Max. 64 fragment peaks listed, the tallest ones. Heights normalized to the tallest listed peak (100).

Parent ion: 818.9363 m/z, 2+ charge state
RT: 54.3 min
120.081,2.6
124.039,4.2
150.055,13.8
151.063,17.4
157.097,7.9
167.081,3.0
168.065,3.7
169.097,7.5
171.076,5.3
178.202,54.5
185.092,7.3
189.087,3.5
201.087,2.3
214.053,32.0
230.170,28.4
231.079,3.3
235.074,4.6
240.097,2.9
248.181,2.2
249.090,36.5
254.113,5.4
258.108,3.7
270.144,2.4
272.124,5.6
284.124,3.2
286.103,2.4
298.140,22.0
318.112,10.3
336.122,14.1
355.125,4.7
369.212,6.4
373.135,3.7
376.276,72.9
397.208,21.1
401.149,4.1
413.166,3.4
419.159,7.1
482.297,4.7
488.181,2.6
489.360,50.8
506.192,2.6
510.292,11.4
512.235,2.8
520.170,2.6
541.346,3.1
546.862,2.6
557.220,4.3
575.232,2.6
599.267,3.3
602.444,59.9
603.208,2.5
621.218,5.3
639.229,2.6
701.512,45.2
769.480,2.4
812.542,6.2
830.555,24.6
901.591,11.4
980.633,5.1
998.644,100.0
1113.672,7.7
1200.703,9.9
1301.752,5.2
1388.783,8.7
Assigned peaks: [(169.097, "int. PA"), (171.076, "int. ST-H2O"), (185.092, "b2-CH4SO"), (189.087, "int. ST"), (201.087, "int. AE"), (230.170, "tag ion"), (231.079, "b2-H2O"), (235.074, "int. M(+15.99)S"), (249.090, "b2"), (272.124, "b3-CH4SO"), (284.124, "int. DPA"), (298.140, "int. PAE"), (318.112, "b3-H2O"), (336.122, "b3"), (376.276, "y1"), (397.208, "int. PAEV"), (413.166, "int. DPAE"), (419.159, "b4-H2O"), (489.360, "y2"), (506.192, "b5-H2O"), (510.292, "int. PAEVL"), (575.232, "b6-CH4SO"), (602.444, "y3"), (621.218, "b6-H2O"), (639.229, "b6"), (701.512, "y4"), (812.542, "y5-H2O"), (830.555, "y5"), (901.591, "y6"), (980.633, "y7-H2O"), (998.644, "y7"), (1113.672, "y8"), (1200.703, "y9"), (1301.752, "y10"), (1388.783, "y11")]
Interpretation: TM(+15.99)STSDPAEVLIK(+229.16)
Assignment confidence: 99%
Chemical formula: C67[13C]4H122N15[15N]O25S
Theoretical neutral mass: 1635.8592 Da
Share of listed intensity explained: 75%
Bond coverage: 11 of 12
Protein match: Protein LYRIC (Mtdh, Q80WJ7)
Residues: 489-501
Protein's organism: Mus musculus
Measured neutral mass: 1635.858 Da
Order taken from the database: T1-M2

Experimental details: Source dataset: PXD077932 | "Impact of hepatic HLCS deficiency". The origin of the sample is Mus musculus. Experimental condition: run type: fraction series; material: liver; genotype: Hlcs floxed; time: 24 h fasted; tmt mix: eGFP-injected control and iCre-injected Hlcs liver knockout; fraction: 24. Proteins were cut into peptides with trypsin. Run on Orbitrap Fusion Lumos, fragmented with HCD.